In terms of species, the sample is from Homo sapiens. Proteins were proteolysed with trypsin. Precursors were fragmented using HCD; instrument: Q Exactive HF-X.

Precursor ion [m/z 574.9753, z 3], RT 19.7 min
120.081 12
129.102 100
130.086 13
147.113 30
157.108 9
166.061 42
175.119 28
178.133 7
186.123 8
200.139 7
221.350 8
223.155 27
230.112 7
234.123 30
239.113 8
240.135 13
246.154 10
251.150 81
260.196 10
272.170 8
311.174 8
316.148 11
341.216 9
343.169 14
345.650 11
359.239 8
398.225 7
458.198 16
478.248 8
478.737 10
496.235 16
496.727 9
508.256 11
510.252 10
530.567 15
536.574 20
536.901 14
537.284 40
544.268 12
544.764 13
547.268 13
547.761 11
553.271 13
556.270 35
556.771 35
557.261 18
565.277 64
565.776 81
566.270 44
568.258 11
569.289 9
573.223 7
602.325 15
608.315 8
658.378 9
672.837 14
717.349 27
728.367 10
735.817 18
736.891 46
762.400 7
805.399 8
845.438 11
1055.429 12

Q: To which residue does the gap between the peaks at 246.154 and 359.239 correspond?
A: Gap of 113.085 observed, consistent with residue mass 113.084 for leucine or isoleucine (L/I).

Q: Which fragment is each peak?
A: {"y1": 175.119, "y2": 246.154, "y3": 359.239, "y5": 602.325, "y6": 717.349, "y7": 845.438, "y10²⁺": 608.315, "y11²⁺": 672.837, "y12²⁺": 736.891, "b2": 251.150, "y1-H2O": 157.108, "y8-H2O²⁺": 478.248, "y8-NH3²⁺": 478.737, "y12-NH3²⁺": 728.367, "a2": 223.155, "precursor-NH3³⁺": 569.289}

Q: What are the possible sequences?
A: {"LHKEIEQKDNEIAR": "secure"}

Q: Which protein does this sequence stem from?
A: Geminin (GMNN, O75496), residues 120 to 133.

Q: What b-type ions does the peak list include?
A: b2.

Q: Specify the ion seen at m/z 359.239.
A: At m/z 359.239 the ion is y3, which denotes the last 3 residues (IAR), charge 1+.

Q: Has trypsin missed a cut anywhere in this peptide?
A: 2 found, after K3 and K8.